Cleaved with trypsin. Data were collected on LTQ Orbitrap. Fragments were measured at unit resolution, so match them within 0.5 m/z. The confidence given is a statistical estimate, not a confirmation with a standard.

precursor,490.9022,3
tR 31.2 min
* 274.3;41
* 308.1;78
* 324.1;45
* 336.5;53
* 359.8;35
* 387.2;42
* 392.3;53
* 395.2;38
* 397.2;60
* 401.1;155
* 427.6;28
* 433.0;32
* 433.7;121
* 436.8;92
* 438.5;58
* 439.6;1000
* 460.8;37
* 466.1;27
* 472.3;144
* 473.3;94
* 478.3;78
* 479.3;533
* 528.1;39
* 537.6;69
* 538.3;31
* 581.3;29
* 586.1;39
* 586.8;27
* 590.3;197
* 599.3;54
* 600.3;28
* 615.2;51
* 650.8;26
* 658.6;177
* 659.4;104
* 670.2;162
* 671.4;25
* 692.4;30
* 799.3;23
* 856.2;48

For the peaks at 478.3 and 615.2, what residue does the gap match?
Gap: 136.9 | Match: histidine (H) | Residue mass: 137.1

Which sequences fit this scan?
GPHADHGEAAMPFK(+6)
Certainty: high, 99%

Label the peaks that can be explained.
y3 = 397.2; y4 = 528.1; y5 = 599.3; y6 = 670.2; y7 = 799.3; y11²⁺ = 590.3; y12²⁺ = 658.6; y12³⁺ = 439.6; b5 = 478.3; b6 = 615.2; b8²⁺ = 401.1; b9²⁺ = 436.8; b10²⁺ = 472.3; y12-H2O³⁺ = 433.7; y5+i = 600.3

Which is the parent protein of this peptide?
Epidermal growth factor receptor kinase substrate 8 (Eps8, Q08509), residues 500 to 513.

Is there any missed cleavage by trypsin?
Missed cleavages: none.

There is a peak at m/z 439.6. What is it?
m/z 439.6 corresponds to y12³⁺, i.e. the last 12 residues (HADHGEAAMPFK), charge 3+.

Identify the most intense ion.
mz=439.6; ion=y12³⁺; description=the last 12 residues (HADHGEAAMPFK), charge 3+